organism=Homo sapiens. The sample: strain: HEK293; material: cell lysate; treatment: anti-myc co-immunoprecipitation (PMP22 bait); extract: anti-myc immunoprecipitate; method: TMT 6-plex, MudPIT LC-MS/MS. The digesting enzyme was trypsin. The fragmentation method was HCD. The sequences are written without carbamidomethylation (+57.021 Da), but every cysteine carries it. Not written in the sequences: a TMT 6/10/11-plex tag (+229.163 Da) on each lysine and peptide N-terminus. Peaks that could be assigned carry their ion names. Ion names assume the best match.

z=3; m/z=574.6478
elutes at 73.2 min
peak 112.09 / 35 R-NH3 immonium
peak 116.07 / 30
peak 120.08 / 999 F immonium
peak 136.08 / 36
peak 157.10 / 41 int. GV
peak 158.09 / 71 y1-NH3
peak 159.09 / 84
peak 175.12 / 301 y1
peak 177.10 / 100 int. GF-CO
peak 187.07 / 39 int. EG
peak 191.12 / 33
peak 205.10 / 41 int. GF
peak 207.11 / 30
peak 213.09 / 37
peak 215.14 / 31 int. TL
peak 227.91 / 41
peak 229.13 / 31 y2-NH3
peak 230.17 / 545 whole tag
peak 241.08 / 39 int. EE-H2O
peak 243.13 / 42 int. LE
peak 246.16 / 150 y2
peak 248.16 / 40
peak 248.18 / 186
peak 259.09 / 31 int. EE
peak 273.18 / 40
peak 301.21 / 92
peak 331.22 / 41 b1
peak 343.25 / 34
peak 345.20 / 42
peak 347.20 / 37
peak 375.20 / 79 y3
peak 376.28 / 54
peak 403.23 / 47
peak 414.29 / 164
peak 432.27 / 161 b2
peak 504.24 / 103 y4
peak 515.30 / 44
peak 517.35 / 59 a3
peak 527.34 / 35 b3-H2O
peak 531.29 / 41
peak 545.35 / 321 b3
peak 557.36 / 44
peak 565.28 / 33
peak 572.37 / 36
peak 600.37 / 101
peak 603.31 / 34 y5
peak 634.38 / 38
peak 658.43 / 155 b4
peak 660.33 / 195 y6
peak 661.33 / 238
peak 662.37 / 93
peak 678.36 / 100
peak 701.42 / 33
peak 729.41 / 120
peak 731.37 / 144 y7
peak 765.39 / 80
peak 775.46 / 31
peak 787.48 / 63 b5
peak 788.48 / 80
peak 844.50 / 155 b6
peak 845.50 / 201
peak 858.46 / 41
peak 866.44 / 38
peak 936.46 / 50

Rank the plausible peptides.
{"TTLLEGFAGVEEAR": "confident"}